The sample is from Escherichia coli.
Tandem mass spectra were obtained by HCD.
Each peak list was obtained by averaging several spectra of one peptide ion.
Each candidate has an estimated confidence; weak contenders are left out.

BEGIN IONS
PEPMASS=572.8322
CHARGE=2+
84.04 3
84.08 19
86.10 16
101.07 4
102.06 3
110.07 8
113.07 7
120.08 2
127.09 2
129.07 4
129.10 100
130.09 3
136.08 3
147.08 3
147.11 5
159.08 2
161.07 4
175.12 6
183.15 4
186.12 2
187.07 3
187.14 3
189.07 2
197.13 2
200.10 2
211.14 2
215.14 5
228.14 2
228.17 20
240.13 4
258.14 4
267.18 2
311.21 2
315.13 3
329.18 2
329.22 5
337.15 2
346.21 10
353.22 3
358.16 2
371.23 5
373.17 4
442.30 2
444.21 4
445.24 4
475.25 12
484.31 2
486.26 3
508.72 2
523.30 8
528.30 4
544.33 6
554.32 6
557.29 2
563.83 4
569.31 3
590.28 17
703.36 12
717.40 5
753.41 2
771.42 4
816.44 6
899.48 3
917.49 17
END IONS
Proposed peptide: VKTLLN(+0.98)EKAGA (prob. 0.99)
Molecular formula: C50H89N13O17
Monoisotopic mass: 1143.6499 Da
Cleavages seen: 8 of 10
Source protein: Large ribosomal subunit protein uL29 (rpmC, P0A7M6)
Position in protein: 53-63
Organism: Escherichia coli
Order taken from the database: K8-A9, G10-A11
Matched peaks: 84.04 [immonium E-H2O] | 84.08 [immonium K-NH3] | 86.10 [immonium L/I] | 102.06 [immonium E] | 129.07 [y2-H2O] | 147.08 [y2] | 200.10 [y3-H2O] | 211.14 [b2-NH3] | 228.17 [b2] | 311.21 [b3-H2O] | 329.18 [y4-NH3] | 329.22 [b3] | 346.21 [y4] | 358.16 [internal-LN(+0.98)E] | 373.17 [internal-N(+0.98)EK] | 442.30 [b4] | 444.21 [internal-N(+0.98)EKA] | 475.25 [y5] | 486.26 [internal-LN(+0.98)EK] | 523.30 [y10++] | 563.83 [prec-H2O++] | 590.28 [y6] | 703.36 [y7] | 816.44 [y8] | 899.48 [y9-H2O] | 917.49 [y9]